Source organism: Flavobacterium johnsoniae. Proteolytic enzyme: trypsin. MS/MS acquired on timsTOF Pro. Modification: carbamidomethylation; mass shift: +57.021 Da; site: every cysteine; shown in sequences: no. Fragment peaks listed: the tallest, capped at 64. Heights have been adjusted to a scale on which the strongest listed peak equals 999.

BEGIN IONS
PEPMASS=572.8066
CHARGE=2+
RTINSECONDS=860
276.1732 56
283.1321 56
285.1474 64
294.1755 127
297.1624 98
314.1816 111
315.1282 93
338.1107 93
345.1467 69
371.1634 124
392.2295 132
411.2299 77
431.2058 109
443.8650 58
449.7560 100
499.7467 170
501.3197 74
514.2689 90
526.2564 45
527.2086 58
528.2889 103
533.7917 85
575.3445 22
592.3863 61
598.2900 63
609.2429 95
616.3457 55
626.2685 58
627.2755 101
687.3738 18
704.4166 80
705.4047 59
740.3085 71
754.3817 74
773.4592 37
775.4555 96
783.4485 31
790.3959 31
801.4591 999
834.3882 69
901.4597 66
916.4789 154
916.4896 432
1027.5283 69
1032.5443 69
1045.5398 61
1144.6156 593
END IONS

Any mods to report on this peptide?
No reportable modification.

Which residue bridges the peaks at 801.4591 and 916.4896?
gap=115.0305; residue=aspartate (D); residue mass=115.0269

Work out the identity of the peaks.
801.4591 (y7), 916.4896 (y8), 499.7467 (b9^2+), 294.1755 (y2), 314.1816 (int(NAK)), 609.2429 (b6-NH3), 514.2689 (y9-H2O^2+), 704.4166 (y6), 501.3197 (y4-H2O), 754.3817 (b7), 834.3882 (b8-NH3), 1027.5283 (y9-H2O), 1045.5398 (y9), 626.2685 (b6), 687.3738 (y6-NH3)

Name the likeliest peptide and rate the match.
VEDPNAKPFK
Conf.: confident, 99%